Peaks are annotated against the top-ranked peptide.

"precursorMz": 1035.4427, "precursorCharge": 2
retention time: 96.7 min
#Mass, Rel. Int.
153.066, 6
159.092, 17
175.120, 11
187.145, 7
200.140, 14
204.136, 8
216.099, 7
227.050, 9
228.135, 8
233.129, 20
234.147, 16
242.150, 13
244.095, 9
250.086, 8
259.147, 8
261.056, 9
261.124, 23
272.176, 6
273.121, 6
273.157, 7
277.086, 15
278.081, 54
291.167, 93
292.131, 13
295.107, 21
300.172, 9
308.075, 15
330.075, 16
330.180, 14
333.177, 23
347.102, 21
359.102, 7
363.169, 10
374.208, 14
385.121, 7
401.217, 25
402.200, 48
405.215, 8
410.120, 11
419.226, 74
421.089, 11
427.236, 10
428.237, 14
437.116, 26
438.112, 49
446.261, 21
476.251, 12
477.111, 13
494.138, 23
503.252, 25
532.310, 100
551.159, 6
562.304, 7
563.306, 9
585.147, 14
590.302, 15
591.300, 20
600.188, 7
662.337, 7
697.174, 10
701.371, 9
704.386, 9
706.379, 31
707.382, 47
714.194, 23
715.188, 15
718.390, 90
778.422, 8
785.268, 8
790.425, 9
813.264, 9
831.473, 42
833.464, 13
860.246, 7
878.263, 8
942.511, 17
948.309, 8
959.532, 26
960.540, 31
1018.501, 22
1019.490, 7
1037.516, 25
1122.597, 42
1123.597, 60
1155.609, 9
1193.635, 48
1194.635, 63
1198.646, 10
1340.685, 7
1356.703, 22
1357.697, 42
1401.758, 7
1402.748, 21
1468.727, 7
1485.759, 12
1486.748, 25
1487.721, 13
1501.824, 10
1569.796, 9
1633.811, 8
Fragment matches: W immonium (159.092), y2 (234.147), int(QL) (242.150), a2 (250.086), b2-17 (261.056), int(LW-28) (272.176), int(QGS) (273.121), y3-18 (273.157), int(M[+15.9949]E) (277.086), b2 (278.081), y3 (291.167), int(YQ) (292.131), int(LW) (300.172), int(C[+57.0215]M[+15.9949]) (308.075), int(AYQ) (363.169), y4-18 (401.217), y4-17 (402.200), int(YQL) (405.215), a3 (410.120), y4 (419.226), b3-17 (421.089), int(C[+57.0215]M[+15.9949]E) (437.116), b3 (438.112), int(AYQL) (476.251), y5 (532.310), int(NC[+57.0215]M[+15.9949]E) (551.159), b4 (585.147), b5 (714.194), y6 (718.390), y7 (831.473), y8-17 (942.511), y8 (959.532), y8 isotope (960.540), y9 (1122.597), y10 (1193.635), y10 isotope (1194.635), y11 (1356.703)
Match: M[+31.9898]NC[+57.0215]M[+15.9949]EYAYQLWLQGSK (good)
Modifications: dioxidation on M1, carbamidomethylation on C3 and oxidation on M4; Molecular formula: C89H132N22O29S3; Calculated monoisotopic mass: 2068.8693 Da; Precursor mass error: +0.8 ppm; Order not shown by the fragments: M1-N2, S15-K16

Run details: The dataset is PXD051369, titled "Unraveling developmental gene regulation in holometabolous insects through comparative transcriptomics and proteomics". Taxonomy: Bombyx mori. Conditions of this sample: material: whole animal; time: egg, freshly laid (white); stage: egg. The proteins had been digested by trypsin. Fragmentation: HCD; instrument: Orbitrap Exploris 480.